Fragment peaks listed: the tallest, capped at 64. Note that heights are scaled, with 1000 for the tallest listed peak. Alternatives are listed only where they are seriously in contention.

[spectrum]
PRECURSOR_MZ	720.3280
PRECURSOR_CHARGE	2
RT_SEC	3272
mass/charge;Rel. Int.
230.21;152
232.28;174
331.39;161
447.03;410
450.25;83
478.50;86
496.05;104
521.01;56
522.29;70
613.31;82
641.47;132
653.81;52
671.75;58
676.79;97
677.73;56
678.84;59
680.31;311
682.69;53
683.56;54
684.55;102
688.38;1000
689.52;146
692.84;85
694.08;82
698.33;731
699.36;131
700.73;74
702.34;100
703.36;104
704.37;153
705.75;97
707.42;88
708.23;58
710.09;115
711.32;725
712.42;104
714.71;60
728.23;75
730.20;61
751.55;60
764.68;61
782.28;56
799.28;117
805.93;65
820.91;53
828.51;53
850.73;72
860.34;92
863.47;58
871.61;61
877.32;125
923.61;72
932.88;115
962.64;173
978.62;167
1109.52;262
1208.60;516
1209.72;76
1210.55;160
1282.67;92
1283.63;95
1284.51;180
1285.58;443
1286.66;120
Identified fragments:
- 232.28: y2 +GR
- 799.28: y7
- 962.64: y8 +Y
- 1109.52: y9 +F
- 331.39: b1 +[+229.1629]-T
- 478.50: b2 +F
- 641.47: b3 +Y
- 877.32: b5 +SC[+45.9877]
- 978.62: b6 +T
- 1208.60: b8 +TE
- 782.28: y7-NH3
- 450.25: a2
- 613.31: a3
- 711.32: parent-H2O(2+)
- 1209.72: b8 13C
Hits:
* [+229.1629]-TFYSC[+45.9877]TTEGR: very high, 99%
Explained intensity: 30%
Bond coverage: 6 of 9
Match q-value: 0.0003
Protein: Fibronectin (FN1, P02751)
Neutral mass: 1438.641 Da
Residues whose order the peaks leave open: S4-C5, T7-E8, G9-R10

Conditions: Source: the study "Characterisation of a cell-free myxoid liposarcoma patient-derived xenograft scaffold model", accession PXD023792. This sample is of Homo sapiens origin. Decellularised scaffolds were homogenised, lysed in SDS/TEAB, reduced, alkylated (MMTS) and trypsin-digested by FASP, then TMT-labelled and analysed by LC-MS/MS on an Orbitrap Fusion. Protein digestion was performed with trypsin. Fragmentation was carried out by CID, with Orbitrap Fusion as the instrument. Fragments were measured at unit resolution, so match them within 0.5 m/z.